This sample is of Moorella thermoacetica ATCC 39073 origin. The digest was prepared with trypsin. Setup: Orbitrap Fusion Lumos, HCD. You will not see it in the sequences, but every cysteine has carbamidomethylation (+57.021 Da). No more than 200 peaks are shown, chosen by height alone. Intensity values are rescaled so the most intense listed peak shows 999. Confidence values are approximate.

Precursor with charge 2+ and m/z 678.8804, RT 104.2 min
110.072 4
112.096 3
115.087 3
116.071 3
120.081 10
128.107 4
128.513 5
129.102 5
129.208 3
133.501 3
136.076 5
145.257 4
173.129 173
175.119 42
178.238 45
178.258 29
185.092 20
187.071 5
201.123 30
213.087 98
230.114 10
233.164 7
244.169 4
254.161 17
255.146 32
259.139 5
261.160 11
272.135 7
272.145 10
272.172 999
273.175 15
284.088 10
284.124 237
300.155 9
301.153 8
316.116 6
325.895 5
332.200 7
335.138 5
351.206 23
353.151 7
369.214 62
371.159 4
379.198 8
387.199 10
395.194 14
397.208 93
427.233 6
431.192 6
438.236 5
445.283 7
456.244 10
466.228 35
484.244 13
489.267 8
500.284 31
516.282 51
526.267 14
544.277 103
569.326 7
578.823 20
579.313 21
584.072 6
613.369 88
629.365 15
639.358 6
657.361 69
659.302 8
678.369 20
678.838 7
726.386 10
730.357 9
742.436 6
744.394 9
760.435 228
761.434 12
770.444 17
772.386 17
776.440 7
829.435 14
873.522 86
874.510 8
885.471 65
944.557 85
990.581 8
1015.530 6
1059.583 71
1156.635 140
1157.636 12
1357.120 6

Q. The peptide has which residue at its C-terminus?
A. Arginine (R)

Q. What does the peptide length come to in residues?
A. 12 residues.

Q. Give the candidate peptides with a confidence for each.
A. SLPDALFIIDPR
Chance of being right: 99%

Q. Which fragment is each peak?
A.
175.119 → y1 +R
272.172 → y2 +P
387.199 → y3 +D
500.284 → y4 +I
613.369 → y5 +I
760.435 → y6 +F
873.522 → y7 +L
944.557 → y8 +A
1059.583 → y9 +D
1156.635 → y10 +P
578.823 → y10^2+
201.123 → b2 +SL
484.244 → b5 +PDA
744.394 → b7 +LF
254.161 → y2-H2O
255.146 → y2-NH3
395.194 → b4-H2O
466.228 → b5-H2O
579.313 → b6-H2O
726.386 → b7-H2O
173.129 → a2
456.244 → a5
185.092 → internal-PD-CO
187.071 → internal-DA
213.087 → internal-PD
233.164 → internal-LF-CO
261.160 → internal-LF
284.124 → internal-PDA
300.155 → internal-DAL
332.200 → internal-ALF
397.208 → internal-LPDA
445.283 → internal-ALFI
489.267 → internal-FIID
544.277 → internal-PDALF
657.361 → internal-PDALFI
120.081 → Imm-F
273.175 → y2 isotope
761.434 → y6 isotope
1157.636 → y10 isotope

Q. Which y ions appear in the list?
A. y1, y2, y3, y4, y5, y6, y7, y8, y9 and y10.